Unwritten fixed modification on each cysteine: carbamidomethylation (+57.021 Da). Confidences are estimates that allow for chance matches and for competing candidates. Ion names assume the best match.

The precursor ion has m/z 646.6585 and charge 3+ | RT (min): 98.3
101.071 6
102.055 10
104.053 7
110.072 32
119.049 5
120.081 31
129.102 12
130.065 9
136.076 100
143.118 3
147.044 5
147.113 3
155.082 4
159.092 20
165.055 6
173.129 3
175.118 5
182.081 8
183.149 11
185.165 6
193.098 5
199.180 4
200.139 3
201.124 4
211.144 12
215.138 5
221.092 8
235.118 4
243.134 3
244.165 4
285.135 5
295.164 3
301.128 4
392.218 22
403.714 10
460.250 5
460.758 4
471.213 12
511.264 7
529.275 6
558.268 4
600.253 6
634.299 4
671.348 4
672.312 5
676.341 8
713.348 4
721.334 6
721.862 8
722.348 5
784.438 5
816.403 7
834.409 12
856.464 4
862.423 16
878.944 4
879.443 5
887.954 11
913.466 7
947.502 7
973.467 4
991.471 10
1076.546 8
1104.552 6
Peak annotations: immonium E (102.055) | immonium H (110.072) | immonium F (120.081) | immonium Y (136.076) | immonium W (159.092) | internal SL-CO (173.129) | y1 (182.081) | internal PL-CO (183.149) | a2 (193.098) | internal SL (201.124) | internal PL (211.144) | internal LE-CO (215.138) | b2 (221.092) | internal HP (235.118) | internal LE (243.134) | internal FH (285.135) | y2 (295.164) | internal YH (301.128) | y3 (392.218) | internal WFH (471.213) | y4-H2O (511.264) | y4 (529.275) | internal EWFH (600.253) | b5 (634.299) | y5 (676.341) | b6 (721.334) | b7-H2O (816.403) | b7 (834.409) | y6 (862.423) | b14^2 (878.944) | b14^2 M+1 (879.443) | y14^2 (887.954) | b8 (947.502) | y7-H2O (973.467) | y7 (991.471) | b9 (1076.546) | y8 (1104.552)
Best candidate: YGLYHSLLEWFHPLY
Confidence: 0.99
Lower-ranked matches: none in contention
Modified residues: none
Molecular formula: C98H128N20O22
Precursor mass error: +1.3 ppm
Cleavages seen: 12 of 14
Source protein: Tissue alpha-L-fucosidase (FUCA1, P04066)
Precursor neutral mass: 1936.954 Da

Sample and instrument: The specimen is from Homo sapiens. Sample details: extract: K-GG peptide immunoprecipitation; dose: 15 mg protein input. Peptide fragmentation: HCD.